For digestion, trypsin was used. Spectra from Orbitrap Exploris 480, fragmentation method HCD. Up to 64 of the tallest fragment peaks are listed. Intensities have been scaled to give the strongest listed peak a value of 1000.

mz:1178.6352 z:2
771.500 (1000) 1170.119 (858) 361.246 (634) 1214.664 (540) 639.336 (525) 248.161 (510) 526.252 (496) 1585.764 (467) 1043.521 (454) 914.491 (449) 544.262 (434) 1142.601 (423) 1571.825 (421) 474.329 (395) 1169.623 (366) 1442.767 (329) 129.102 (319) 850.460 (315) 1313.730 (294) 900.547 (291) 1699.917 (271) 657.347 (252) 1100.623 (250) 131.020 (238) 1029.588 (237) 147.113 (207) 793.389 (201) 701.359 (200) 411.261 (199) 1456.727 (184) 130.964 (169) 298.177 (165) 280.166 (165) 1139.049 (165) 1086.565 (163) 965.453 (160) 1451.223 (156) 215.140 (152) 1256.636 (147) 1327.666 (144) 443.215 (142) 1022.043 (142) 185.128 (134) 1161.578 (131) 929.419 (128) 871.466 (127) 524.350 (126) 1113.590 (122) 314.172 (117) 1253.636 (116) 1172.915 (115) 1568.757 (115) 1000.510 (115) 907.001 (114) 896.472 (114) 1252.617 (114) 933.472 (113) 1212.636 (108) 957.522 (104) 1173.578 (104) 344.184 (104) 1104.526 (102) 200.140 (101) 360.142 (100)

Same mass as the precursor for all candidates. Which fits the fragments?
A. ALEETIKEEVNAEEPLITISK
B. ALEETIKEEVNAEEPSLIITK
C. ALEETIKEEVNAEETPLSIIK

B
Matched ions (b and y): 28 for A, 31 for B and 28 for C.

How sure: very strong
Fragment matches:
  771.500 y7+
  1170.119 precursor-NH3++
  361.246 y3+
  1214.664 y11+
  639.336 b6-H2O+
  248.161 y2+
  526.252 b5-H2O+
  1585.764 b14+
  1043.521 b9+
  914.491 b8+
  544.262 b5+
  1142.601 b10+
  1571.825 y14+
  474.329 y4+
  1169.623 precursor-H2O++
  1442.767 y13+
  129.102 y1-H2O+
  850.460 y15++
  1313.730 y12+
  900.547 y8+
  1699.917 y15+
  657.347 b6+
  1100.623 y10+
  1029.588 y9+
  147.113 y1+
  793.389 b14++
  411.261 PSLI internal
  1456.727 b13+
  298.177 PSL internal
  280.166 PSL-H2O internal
  1086.565 y19++
  215.140 TI internal
  1256.636 b11+
  1327.666 b12+
  443.215 b4+
  1022.043 y18++
  185.128 b2+
  314.172 b3+
  907.001 y16++
  896.472 b8-H2O+
  957.522 y17++
  344.184 ETI internal
  360.142 EET internal